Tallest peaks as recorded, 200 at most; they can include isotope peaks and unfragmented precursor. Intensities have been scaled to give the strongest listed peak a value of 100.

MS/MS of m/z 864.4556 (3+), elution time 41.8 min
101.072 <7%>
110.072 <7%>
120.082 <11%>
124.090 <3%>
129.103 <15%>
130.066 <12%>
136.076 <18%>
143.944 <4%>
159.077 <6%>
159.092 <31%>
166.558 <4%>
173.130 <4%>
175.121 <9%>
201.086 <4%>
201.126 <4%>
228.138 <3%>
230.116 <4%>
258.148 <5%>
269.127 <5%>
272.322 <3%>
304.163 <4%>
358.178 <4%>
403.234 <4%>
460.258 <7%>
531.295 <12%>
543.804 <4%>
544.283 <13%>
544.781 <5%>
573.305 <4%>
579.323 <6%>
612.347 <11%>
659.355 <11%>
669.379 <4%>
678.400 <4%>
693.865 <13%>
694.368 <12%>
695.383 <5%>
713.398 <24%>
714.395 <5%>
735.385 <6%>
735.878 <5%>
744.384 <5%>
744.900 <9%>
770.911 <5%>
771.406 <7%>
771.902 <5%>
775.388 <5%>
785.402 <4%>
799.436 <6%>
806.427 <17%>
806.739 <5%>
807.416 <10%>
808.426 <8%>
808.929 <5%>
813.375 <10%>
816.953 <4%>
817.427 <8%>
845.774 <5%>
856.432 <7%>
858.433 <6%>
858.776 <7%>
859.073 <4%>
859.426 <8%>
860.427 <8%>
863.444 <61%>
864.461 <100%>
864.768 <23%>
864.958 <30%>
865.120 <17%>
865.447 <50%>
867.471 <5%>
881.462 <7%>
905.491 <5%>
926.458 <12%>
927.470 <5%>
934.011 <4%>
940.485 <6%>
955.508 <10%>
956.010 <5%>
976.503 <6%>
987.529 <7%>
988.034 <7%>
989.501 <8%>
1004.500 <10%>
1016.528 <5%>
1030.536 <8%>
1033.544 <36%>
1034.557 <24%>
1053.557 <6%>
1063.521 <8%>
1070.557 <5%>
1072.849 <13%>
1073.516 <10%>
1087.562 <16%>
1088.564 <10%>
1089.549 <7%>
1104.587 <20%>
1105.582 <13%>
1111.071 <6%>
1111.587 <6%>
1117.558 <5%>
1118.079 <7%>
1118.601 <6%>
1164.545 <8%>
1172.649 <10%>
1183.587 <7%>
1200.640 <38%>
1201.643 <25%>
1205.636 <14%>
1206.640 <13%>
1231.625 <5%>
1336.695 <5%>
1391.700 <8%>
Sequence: DRVQITPGYGLWTAGIGFQAGVER - confident, 99%
Mods: none | Molecular formula: C117H179N33O34 | Calculated monoisotopic mass: 2590.3292 Da | Matched intensity: 51% | Backbone bonds with an ion: 18 of 23 | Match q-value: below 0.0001 | Source protein: Phenylacetate-coenzyme A ligase (SAMN02745219_00225, A0A1M6APC6) | Protein positions: 130-153 | Observed mass: 2590.345 Da
Fragment annotation:
175.121	y1
304.163	y2
403.234	y3
460.258	y4
531.295	y5
659.355	y6
806.427	y7
976.503	y9
1033.544	y10
1104.587	y11
1205.636	y12
1391.700	y13
1111.071	y21^2
612.347	b5
713.398	b6
867.471	b8
1030.536	b9
1087.562	b10
544.283	b10^2
1200.640	b11
693.865	b12^2
744.384	b13^2
1016.528	y10-NH3
695.383	b6-H2O
1183.587	b11-NH3
735.385	b13-H2O^2
735.878	b13-NH3^2
770.911	b14-H2O^2
771.406	b14-NH3^2
856.432	b16-NH3^2
1172.649	a11
858.433	precursor-H2O^3
864.461	precursor^3
228.138	internal-VQ
230.116	internal-TAG
101.072	Imm-Q
120.082	Imm-F
136.076	Imm-Y
159.092	Imm-W
544.781	b10^2+i
694.368	b12^2+i
714.395	b6+i
771.902	b14-NH3^2+i
1088.564	b10+i
1105.582	y11+i
1201.643	b11+i
1206.640	y12+i

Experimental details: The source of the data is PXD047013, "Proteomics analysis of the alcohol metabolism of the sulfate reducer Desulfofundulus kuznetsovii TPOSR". Biological source: Desulfofundulus sp. TPOSR. Conditions of this sample: strain: TPOSR (DSM 110707); genome: GCF_011393055.1; material: cells; treatment: lactate (20 mM) as electron donor; time: mid-exponential phase. Digestion enzyme: trypsin. Peptides were fragmented with HCD and the spectra were recorded on Orbitrap Exploris 480.